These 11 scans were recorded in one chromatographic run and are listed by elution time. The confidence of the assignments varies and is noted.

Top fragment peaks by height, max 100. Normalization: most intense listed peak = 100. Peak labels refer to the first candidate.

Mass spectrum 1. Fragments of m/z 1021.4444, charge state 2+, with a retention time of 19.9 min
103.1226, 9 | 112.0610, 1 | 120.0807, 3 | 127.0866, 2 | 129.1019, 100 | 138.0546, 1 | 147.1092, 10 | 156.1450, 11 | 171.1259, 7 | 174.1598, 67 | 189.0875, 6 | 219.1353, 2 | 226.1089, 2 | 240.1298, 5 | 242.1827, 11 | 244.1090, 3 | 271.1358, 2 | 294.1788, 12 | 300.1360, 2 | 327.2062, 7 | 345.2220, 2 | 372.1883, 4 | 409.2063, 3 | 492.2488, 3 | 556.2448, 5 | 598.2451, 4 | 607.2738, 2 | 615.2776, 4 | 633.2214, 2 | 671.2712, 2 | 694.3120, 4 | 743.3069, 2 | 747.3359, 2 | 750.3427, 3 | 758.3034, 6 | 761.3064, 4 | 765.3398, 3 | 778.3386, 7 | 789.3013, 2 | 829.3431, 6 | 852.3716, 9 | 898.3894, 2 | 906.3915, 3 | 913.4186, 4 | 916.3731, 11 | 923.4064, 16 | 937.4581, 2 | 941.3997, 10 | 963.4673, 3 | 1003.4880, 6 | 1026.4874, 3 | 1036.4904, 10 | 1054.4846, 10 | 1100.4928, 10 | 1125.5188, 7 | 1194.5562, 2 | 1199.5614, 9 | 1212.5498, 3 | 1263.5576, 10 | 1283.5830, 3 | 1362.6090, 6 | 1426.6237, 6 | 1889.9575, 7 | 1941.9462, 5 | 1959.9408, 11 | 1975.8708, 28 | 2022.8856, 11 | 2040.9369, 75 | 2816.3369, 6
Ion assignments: 120.0807 = imm F; 129.1019 = y1-H2O; 294.1788 = y2; 372.1883 = b3; 409.2063 = y3; 492.2488 = y4-CH4SO; 556.2448 = y4; 598.2451 = b5-NH3; 607.2738 = y5-CH4SO; 615.2776 = b5; 671.2712 = y5; 750.3427 = a6; 758.3034 = y6; 761.3064 = b6-NH3; 765.3398 = y7-CH4SO; 778.3386 = b6; 829.3431 = y7; 852.3716 = y8-CH4SO; 916.3731 = y8; 923.4064 = y9-CH4SO; 941.3997 = b7; 1026.4874 = a8; 1036.4904 = y10-CH4SO; 1054.4846 = b8; 1100.4928 = y10; 1125.5188 = b9; 1199.5614 = y11-CH4SO; 1212.5498 = b10; 1263.5576 = y11; 1283.5830 = b11; 1426.6237 = y12
First choice: KQDNEYYIASASDM(+15.99)DFK picked at isotope +1
Probability correct: 0.99
Competing matches: none
Modified residues: oxidation on M14
Chemical formula: C88H129N21O33S

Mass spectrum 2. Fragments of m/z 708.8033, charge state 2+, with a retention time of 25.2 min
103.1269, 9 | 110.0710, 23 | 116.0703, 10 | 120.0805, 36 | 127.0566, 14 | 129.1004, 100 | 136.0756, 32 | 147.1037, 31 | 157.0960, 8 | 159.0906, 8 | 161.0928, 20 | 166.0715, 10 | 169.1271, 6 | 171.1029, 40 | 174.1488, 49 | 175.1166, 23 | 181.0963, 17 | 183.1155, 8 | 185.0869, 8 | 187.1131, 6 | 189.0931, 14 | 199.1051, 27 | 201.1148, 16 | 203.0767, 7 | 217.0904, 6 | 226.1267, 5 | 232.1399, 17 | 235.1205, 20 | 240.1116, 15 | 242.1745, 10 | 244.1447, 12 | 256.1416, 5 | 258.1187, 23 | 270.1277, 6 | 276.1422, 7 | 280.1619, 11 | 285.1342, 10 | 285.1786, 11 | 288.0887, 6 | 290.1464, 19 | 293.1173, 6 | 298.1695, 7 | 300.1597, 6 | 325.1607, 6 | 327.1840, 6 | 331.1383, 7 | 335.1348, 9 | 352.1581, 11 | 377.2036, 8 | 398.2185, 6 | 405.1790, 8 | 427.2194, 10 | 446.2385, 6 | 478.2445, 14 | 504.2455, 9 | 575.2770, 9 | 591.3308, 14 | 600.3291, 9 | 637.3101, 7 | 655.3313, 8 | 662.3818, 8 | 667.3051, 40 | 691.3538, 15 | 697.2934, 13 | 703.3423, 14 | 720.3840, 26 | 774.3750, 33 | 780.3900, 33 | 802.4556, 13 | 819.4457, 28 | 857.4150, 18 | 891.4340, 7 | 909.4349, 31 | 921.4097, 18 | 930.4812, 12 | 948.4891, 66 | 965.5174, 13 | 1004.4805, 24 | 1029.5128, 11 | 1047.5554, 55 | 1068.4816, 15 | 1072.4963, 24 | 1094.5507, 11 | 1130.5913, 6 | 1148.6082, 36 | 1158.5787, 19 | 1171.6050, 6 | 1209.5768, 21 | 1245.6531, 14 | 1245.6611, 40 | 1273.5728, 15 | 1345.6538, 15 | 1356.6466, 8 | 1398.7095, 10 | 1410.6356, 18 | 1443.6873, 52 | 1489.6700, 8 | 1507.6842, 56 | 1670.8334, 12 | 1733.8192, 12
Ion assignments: 136.0756 = imm Y; 175.1166 = y1; 290.1464 = y2; 405.1790 = y3; 504.2455 = y4; 667.3051 = y5; 780.3900 = y6; 909.4349 = y7; 1072.4963 = y8
First choice: GGN(+0.98)DYEIYVDDR
Probability correct: 0.75
Competing matches: GGNDYEIYVDDR picked at isotope +1 (0.10)

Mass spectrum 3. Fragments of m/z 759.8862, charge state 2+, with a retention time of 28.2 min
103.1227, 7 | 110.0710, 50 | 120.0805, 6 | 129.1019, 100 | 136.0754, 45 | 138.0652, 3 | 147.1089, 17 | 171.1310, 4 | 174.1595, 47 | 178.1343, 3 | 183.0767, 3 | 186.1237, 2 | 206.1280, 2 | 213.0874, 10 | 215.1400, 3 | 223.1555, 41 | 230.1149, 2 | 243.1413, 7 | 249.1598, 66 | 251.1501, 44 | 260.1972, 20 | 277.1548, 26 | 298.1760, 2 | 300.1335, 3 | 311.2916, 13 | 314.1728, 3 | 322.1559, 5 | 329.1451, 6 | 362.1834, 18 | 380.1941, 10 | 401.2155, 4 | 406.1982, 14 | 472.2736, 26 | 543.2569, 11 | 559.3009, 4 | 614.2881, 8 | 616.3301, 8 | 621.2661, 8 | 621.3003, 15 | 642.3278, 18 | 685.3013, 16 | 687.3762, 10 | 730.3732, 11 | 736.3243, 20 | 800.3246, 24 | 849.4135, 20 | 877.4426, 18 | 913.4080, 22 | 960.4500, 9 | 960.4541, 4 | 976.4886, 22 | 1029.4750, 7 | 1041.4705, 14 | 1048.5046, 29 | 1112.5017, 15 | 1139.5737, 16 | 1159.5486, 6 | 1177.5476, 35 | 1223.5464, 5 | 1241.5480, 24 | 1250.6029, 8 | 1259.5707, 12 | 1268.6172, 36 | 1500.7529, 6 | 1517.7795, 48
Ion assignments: 110.0710 = imm H; 120.0805 = imm F; 129.1019 = y1-H2O; 136.0754 = imm Y; 223.1555 = a2; 251.1501 = b2; 260.1972 = y2; 362.1834 = b3-H2O; 380.1941 = b3; 406.1982 = internal-LEY; 472.2736 = y4; 543.2569 = b4; 616.3301 = y6; 642.3278 = b5; 730.3732 = y7; 877.4426 = y8; 960.4541 = b8; 1029.4750 = b9-H2O; 1139.5737 = y10; 1250.6029 = y11-H2O; 1259.5707 = b11; 1268.6172 = y11
First choice: HLEYVFNGSPDIK
Probability correct: 0.99
Competing matches: none
Modified residues: none
Chemical formula: C70H103N17O21
Error: +4.2 ppm

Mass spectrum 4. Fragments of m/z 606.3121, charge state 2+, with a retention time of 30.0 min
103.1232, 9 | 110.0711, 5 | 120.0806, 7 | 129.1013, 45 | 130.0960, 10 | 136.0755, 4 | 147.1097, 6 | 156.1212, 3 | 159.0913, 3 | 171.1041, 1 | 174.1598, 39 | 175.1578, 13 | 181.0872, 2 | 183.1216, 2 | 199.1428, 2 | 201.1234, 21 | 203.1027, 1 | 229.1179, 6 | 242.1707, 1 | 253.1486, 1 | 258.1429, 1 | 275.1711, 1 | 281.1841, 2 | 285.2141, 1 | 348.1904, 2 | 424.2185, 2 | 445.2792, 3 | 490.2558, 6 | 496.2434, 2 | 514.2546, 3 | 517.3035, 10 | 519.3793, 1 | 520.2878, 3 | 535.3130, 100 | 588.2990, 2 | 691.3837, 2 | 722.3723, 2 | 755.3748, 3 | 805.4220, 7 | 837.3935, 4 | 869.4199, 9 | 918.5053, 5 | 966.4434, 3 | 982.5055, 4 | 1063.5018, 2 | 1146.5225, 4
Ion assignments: 129.1013 = y1-H2O; 136.0755 = imm Y; 201.1234 = a2; 229.1179 = b2; 258.1429 = y2-NH3; 275.1711 = y2; 445.2792 = y4; 755.3748 = y6; 805.4220 = y7-CH4SO; 869.4199 = y7; 918.5053 = y8-CH4SO; 982.5055 = y8
First choice: DIINM(+15.99)YGLQK picked at isotope +1
Probability correct: 0.90
Competing matches: none
Modified residues: oxidation on M5
Chemical formula: C53H87N13O17S

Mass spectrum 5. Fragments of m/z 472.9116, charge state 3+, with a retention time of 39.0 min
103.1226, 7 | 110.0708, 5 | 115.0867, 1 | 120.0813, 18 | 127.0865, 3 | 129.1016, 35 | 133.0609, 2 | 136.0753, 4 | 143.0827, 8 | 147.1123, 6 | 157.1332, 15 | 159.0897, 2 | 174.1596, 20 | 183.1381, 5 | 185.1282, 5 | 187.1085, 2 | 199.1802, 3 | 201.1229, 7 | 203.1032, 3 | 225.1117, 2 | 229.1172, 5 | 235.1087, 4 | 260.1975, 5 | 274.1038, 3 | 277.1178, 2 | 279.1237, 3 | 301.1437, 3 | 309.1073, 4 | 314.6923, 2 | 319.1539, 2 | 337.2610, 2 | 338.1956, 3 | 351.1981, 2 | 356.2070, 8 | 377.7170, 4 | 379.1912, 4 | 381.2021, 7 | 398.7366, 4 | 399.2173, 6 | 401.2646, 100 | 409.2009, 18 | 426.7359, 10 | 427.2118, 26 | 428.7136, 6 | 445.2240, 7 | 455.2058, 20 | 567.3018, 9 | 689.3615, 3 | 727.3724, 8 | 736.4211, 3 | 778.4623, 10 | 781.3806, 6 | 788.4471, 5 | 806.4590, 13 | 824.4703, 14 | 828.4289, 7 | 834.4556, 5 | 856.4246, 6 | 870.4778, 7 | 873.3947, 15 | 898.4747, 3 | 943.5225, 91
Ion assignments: 110.0708 = imm H; 120.0813 = imm F; 129.1016 = y1-H2O; 147.1123 = y1; 157.1332 = a2; 185.1282 = b2; 428.7136 = y7^2+; 689.3615 = b6; 727.3724 = y6; 856.4246 = y7
First choice: ALLDFEIENSHK picked at isotope +1
Probability correct: 0.40
Competing matches: anything else (0.60)

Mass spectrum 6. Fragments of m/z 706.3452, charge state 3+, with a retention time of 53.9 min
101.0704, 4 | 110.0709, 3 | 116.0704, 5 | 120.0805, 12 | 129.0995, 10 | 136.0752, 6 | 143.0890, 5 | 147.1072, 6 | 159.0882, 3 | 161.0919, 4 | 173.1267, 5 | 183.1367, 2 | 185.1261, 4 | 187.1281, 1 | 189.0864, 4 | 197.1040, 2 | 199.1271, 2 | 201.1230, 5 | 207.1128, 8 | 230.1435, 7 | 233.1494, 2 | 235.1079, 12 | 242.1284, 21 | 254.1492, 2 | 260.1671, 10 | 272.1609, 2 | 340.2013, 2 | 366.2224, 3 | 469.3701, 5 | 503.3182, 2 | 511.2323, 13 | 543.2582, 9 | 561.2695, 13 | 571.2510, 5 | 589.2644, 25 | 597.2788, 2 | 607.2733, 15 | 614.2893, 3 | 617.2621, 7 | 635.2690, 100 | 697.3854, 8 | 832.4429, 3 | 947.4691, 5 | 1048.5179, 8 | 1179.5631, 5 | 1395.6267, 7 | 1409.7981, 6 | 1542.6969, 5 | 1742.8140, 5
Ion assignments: 120.0805 = imm F; 161.0919 = a2; 189.0864 = b2; 503.3182 = y4; 832.4429 = y7; 947.4691 = y8; 1048.5179 = y9; 1179.5631 = y10; 1395.6267 = y12; 1542.6969 = y13; 1742.8140 = y15
First choice: STAISLFSEMTDDDVKDIK picked at isotope +2
Probability correct: 0.90
Competing matches: none
Modified residues: none
Chemical formula: C90H147N21O35S

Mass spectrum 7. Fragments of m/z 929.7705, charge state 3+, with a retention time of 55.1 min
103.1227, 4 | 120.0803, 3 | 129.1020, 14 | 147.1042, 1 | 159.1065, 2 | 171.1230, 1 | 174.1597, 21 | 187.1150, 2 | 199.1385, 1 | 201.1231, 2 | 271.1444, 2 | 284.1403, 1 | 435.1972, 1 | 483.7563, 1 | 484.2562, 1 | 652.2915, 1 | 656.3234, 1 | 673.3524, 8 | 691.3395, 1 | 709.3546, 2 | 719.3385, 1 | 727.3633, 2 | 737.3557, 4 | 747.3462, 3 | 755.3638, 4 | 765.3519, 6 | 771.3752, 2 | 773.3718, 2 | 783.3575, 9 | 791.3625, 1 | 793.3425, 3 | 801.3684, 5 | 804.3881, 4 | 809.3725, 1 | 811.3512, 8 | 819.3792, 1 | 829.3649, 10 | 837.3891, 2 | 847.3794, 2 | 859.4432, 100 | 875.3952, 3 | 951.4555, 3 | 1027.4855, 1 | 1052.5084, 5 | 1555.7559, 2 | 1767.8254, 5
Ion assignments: 120.0803 = imm F; 129.1020 = y1-H2O; 201.1231 = b2; 656.3234 = y6-NH3; 673.3524 = y6; 719.3385 = y13-NH3^2+; 801.3684 = y14^2+; 804.3881 = y7; 951.4555 = y8; 1052.5084 = y9
First choice: TVTYATQTSSGSFSDSITFMPLDNSK picked at isotope +2
Probability correct: 0.60
Competing matches: anything else (0.40)

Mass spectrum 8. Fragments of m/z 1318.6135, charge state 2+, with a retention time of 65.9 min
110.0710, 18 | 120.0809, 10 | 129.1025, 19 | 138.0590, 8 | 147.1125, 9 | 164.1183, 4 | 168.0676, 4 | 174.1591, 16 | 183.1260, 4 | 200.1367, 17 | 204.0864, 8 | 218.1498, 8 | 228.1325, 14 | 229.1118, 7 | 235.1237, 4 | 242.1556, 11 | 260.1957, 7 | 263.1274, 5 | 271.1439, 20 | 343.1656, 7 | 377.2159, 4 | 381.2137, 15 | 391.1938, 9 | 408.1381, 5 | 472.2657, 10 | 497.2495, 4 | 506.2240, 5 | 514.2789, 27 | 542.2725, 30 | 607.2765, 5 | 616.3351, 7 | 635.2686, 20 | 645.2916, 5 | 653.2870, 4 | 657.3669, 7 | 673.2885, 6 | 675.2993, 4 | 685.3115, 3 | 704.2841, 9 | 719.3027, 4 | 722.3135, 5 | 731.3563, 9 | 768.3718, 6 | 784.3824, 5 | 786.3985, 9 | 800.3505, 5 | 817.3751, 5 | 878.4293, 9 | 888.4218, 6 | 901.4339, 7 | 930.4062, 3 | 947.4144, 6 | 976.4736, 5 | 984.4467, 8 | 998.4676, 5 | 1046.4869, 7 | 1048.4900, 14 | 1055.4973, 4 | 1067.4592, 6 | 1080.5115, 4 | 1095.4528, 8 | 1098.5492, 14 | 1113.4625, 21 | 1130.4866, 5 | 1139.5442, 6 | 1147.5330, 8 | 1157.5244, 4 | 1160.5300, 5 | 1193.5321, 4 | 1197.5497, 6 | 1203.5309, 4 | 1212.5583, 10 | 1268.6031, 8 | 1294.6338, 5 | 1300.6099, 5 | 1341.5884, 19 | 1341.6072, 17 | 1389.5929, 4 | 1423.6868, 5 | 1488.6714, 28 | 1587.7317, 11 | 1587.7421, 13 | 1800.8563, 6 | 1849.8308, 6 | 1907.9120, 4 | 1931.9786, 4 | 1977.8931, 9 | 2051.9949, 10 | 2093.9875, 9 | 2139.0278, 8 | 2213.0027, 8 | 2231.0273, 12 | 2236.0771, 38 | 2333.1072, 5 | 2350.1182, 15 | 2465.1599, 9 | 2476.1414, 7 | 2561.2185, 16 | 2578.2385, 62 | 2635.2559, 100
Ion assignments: 110.0710 = imm H; 120.0809 = imm F; 129.1025 = y1-H2O; 147.1125 = y1; 218.1498 = y2; 381.2137 = y3; 514.2789 = a5; 542.2725 = b5; 657.3669 = y5; 768.3718 = b7; 786.3985 = y6; 901.4339 = y7; 984.4467 = b9; 1048.4900 = y8; 1095.4528 = b10-H2O; 1113.4625 = b10; 1197.5497 = y19^2+; 1212.5583 = b11; 1268.6031 = y21^2+; 1294.6338 = y10; 1341.5884 = b12; 1423.6868 = y11; 1488.6714 = b13; 1587.7317 = b14; 1849.8308 = b16; 2093.9875 = y17; 2213.0027 = y18-H2O; 2231.0273 = y18; 2465.1599 = y20
First choice: VAAYHPETDEVEFVFDEYLYAK picked at isotope +1
Probability correct: 0.99
Competing matches: none
Modified residues: none
Chemical formula: C124H171N25O39

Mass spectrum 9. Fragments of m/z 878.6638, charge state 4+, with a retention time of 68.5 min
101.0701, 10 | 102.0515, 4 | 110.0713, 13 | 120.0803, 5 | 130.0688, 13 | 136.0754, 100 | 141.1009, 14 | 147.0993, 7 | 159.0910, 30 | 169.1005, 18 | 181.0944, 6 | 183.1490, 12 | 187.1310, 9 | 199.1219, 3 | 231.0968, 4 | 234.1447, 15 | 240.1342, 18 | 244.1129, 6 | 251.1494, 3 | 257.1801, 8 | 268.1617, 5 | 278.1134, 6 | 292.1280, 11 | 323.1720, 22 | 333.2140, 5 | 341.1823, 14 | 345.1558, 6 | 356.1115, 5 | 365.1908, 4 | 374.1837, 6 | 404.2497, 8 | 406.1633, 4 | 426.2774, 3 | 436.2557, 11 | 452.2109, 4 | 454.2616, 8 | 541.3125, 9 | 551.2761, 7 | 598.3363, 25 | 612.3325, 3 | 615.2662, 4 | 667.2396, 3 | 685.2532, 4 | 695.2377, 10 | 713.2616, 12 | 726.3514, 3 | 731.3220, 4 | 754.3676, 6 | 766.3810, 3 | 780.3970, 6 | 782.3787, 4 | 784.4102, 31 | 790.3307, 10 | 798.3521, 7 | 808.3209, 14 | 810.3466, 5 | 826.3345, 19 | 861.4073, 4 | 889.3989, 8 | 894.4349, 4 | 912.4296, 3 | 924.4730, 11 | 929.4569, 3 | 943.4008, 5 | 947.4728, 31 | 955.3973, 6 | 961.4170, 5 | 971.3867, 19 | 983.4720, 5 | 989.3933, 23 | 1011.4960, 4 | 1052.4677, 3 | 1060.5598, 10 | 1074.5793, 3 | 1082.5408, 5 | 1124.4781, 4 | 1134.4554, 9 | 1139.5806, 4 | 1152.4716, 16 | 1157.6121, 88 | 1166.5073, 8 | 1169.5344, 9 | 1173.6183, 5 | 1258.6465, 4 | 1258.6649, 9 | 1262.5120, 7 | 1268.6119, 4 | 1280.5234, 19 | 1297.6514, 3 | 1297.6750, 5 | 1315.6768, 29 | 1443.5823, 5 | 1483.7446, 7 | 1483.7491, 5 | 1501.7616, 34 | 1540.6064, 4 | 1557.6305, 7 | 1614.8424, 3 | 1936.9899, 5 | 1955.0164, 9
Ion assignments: 101.0701 = imm Q; 110.0713 = imm H; 136.0754 = imm Y; 159.0910 = imm W; 231.0968 = a2; 234.1447 = y2; 240.1342 = internal-PAA; 251.1494 = internal-HL; 278.1134 = internal-YN; 292.1280 = internal-YQ; 333.2140 = y3; 341.1823 = internal-PAAT; 345.1558 = internal-WGT; 356.1115 = b3-H2O; 365.1908 = internal-GHAV; 404.2497 = y4; 541.3125 = y5; 598.3363 = y6; 695.2377 = b5-H2O; 713.2616 = b5; 754.3676 = internal-PLYWGH; 784.4102 = y7; 808.3209 = b6-H2O; 826.3345 = b6; 929.4569 = y8-H2O; 947.4728 = y8; 971.3867 = b7-H2O; 989.3933 = b7; 1060.5598 = y9; 1134.4554 = b8-H2O; 1152.4716 = b8; 1157.6121 = y10; 1258.6649 = y11; 1262.5120 = b9-H2O; 1280.5234 = b9; 1297.6750 = y12-H2O; 1315.6768 = y12; 1443.5823 = b10; 1483.7491 = y13-H2O; 1501.7616 = y13; 1540.6064 = b11-NH3; 1557.6305 = b11; 1614.8424 = y14; 1936.9899 = y18-H2O; 1955.0164 = y18
First choice: EEDW(+15.99)HLYYQYNPAATIWGTPLYWGHAVSK
Probability correct: 0.65
Competing matches: EEDWH(+15.99)LYYQYNPAATIWGTPLYWGHAVSK (0.10); anything else (0.25)

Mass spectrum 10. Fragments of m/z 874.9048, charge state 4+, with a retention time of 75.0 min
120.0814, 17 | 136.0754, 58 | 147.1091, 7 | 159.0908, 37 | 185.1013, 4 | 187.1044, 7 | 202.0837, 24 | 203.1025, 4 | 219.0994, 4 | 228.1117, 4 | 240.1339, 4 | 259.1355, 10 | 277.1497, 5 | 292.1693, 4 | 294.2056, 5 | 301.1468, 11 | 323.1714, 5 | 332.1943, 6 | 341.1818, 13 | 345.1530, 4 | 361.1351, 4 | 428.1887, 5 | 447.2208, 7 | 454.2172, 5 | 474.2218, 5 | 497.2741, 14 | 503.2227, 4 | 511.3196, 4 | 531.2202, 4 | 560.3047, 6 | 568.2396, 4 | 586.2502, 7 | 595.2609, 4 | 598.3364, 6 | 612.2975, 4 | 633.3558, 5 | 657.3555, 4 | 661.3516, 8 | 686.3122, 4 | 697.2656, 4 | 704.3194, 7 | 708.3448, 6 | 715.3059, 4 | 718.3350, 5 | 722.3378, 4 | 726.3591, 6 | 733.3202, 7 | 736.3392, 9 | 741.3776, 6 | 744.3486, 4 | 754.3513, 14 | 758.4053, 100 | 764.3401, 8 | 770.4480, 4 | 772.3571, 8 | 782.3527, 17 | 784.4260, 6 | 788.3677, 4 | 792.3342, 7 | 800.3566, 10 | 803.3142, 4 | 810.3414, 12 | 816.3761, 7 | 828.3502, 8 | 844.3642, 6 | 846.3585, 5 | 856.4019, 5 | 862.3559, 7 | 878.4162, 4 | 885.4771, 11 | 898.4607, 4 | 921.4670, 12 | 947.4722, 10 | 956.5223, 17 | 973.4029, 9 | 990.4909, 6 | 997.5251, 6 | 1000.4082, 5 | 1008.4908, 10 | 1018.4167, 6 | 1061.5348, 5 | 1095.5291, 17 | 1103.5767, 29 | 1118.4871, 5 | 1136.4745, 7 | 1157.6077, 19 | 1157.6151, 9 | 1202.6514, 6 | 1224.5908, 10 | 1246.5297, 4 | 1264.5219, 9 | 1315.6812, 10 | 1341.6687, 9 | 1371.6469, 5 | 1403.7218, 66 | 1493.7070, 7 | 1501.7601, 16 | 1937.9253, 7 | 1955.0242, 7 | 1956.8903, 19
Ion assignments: 120.0814 = imm F; 136.0754 = imm Y; 159.0908 = imm W; 332.1943 = y3; 361.1351 = b4; 447.2208 = y4; 474.2218 = b5; 560.3047 = y5; 586.2502 = internal-PTDGTN; 612.2975 = internal-PTLDNA; 661.3516 = y6; 704.3194 = b7-H2O; 722.3378 = b7; 741.3776 = y7-NH3; 758.4053 = y7; 921.4670 = y8; 990.4909 = y9-H2O; 1008.4908 = y9; 1095.5291 = y10; 1224.5908 = y11; 1371.6469 = y12; 1956.8903 = y18
First choice: GSTDITFWVGETGWPTDGTNFESSYPTLDNAK picked at isotope +3
Probability correct: 0.90
Competing matches: none
Modified residues: none
Chemical formula: C156H221N37O55

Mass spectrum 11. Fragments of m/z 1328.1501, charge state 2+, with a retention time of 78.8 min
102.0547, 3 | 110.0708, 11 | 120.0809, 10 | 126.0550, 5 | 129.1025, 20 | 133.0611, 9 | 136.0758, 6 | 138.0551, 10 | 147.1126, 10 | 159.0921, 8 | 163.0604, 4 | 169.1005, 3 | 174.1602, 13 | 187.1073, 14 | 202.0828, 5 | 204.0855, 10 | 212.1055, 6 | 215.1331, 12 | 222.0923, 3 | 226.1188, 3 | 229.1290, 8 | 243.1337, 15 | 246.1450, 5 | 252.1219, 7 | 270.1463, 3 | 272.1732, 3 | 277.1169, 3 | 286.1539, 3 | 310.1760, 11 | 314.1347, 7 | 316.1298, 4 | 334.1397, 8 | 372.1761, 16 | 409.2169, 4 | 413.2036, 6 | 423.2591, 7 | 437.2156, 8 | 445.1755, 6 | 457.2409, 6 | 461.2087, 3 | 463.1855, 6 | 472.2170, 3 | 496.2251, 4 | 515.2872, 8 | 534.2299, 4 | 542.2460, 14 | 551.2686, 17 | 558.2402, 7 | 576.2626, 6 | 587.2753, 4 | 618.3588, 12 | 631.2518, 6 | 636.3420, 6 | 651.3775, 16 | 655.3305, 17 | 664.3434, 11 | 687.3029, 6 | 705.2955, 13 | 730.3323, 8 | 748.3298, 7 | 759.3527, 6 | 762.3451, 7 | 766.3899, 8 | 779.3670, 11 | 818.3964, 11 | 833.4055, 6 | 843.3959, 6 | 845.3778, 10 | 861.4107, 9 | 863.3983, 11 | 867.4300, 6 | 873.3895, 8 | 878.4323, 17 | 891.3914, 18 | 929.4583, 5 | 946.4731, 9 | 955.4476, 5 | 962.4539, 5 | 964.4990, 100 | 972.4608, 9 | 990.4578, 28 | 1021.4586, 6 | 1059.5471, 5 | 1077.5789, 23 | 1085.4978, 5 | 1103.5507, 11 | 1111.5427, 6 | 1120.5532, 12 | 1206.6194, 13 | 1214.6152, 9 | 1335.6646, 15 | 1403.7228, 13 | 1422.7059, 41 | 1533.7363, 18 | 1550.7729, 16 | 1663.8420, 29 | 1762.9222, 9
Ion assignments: 102.0547 = imm E; 120.0809 = imm F; 129.1025 = y1-H2O; 136.0758 = imm Y; 147.1126 = y1; 159.0921 = imm W; 243.1337 = b2; 277.1169 = internal-EF; 286.1539 = internal-WV; 310.1760 = y2; 314.1347 = internal-PTD; 316.1298 = internal-EW; 334.1397 = internal-EFG; 372.1761 = b3; 413.2036 = internal-PTDV; 423.2591 = y3; 463.1855 = internal-EEFG; 472.2170 = internal-GEWV; 542.2460 = internal-PTDVE; 576.2626 = b5; 651.3775 = y5; 655.3305 = internal-PTDVEL; 687.3029 = b6-H2O; 705.2955 = b6; 766.3899 = y6; 863.3983 = a7; 867.4300 = y7; 873.3895 = b7-H2O; 891.3914 = b7; 946.4731 = y8-H2O; 964.4990 = y8; 972.4608 = b8-H2O; 990.4578 = b8; 1077.5789 = y9; 1103.5507 = b9; 1206.6194 = y10; 1335.6646 = y11; 1422.7059 = y12; 1533.7363 = y13-NH3; 1550.7729 = y13; 1663.8420 = y14; 1762.9222 = y15
First choice: LEEFGEWVLQSEELPTDVELYK picked at isotope +2
Probability correct: 0.99
Competing matches: none
Modified residues: none
Chemical formula: C122H181N25O41

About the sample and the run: enzyme=trypsin.